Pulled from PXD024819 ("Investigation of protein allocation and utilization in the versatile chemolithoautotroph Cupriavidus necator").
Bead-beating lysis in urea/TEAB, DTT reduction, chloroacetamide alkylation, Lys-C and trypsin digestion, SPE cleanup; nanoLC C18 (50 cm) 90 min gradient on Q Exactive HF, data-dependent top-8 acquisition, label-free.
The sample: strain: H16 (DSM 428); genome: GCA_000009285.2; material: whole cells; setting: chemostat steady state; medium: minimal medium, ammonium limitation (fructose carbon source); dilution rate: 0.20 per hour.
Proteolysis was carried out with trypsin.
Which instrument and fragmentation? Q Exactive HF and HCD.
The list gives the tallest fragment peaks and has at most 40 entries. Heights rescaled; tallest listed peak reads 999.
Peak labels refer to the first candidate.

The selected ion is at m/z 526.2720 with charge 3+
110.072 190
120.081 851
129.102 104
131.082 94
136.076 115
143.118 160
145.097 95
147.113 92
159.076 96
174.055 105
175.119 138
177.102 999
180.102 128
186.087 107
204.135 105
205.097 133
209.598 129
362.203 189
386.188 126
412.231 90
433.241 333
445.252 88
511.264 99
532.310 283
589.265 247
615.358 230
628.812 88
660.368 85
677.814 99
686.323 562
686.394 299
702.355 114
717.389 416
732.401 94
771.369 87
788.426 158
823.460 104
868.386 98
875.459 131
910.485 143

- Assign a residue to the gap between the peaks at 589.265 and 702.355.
  Peak-to-peak difference 113.090; matches leucine or isoleucine (L/I), residue mass 113.084.

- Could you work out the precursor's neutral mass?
  Subtract 1.00728 from the m/z and multiply the result by 3: 1575.794 Da.

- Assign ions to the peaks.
  - y1, 147.113
- y2, 204.135
- y4, 362.203
- y5, 433.241
- y6, 532.310
- y7, 660.368
- y8, 717.389
- y9, 788.426
- y10, 875.459
- b6, 589.265
- b7, 702.355
- y1-H2O, 129.102
- b8-H2O, 771.369

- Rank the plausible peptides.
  {"LM[Oxidation]AEAGLSAGQVAGTGK": "firm, 99%"}

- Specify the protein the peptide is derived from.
  Dihydrolipoyllysine-residue succinyltransferase component of 2-oxoglutarate dehydrogenase complex (sucB, P52993), residues 123 to 139.

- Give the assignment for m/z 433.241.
  mz=433.241; ion=y5; description=the last 5 residues (AGTGK), charge 1+

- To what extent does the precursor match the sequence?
  The calculated m/z is 526.2715, so the error is +1.0 ppm.